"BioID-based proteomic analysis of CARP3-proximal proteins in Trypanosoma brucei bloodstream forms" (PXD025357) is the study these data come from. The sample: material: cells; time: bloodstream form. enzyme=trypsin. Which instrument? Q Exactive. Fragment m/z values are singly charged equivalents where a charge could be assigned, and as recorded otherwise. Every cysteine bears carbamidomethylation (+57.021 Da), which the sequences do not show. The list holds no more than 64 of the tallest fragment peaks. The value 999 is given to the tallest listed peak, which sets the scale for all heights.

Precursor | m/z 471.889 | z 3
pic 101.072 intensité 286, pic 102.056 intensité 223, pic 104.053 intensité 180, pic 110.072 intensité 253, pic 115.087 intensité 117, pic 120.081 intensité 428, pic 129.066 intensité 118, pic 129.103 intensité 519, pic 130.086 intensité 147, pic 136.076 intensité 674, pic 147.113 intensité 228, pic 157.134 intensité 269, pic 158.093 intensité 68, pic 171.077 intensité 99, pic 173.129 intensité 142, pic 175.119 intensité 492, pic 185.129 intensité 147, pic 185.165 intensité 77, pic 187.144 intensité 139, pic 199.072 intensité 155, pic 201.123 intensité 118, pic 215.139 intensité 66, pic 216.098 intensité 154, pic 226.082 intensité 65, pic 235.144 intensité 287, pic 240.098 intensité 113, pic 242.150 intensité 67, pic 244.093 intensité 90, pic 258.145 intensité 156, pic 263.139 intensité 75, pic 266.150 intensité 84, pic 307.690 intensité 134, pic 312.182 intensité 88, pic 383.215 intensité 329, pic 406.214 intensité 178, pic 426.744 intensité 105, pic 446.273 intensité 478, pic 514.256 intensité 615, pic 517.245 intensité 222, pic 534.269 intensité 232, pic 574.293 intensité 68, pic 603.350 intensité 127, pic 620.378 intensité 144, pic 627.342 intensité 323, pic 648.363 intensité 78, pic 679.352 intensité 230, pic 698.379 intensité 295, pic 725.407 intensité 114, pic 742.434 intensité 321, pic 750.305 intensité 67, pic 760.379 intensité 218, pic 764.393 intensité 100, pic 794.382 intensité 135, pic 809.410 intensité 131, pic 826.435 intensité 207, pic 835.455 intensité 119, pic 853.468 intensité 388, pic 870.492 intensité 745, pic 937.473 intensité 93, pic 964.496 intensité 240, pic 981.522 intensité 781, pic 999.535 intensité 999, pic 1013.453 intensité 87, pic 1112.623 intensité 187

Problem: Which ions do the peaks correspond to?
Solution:
  101.072 Imm-Q
  102.056 Imm-E
  104.053 Imm-M
  110.072 Imm-H
  158.093 y1-17
  175.119 y1
  216.098 a2
  226.082 b2-18
  244.093 b2
  312.182 y2
  383.215 y3
  514.256 y4
  627.342 y5
  698.379 y6
  809.410 y7-17
  826.435 y7
  937.473 y8-17

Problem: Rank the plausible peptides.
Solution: NEDTQQALMAHR
How sure: secure

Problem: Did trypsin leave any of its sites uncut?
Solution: There are none.

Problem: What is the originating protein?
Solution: Ubiquitin fusion degradation protein 2, putative (Tb06.4M18.1010, Q584R0), residues 603 to 614.

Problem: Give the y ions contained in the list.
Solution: y1, y2, y3, y4, y5, y6 and y7.

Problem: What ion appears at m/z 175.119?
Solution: Assignment for m/z 175.119: y1, i.e. the last residue (R), charge 1+.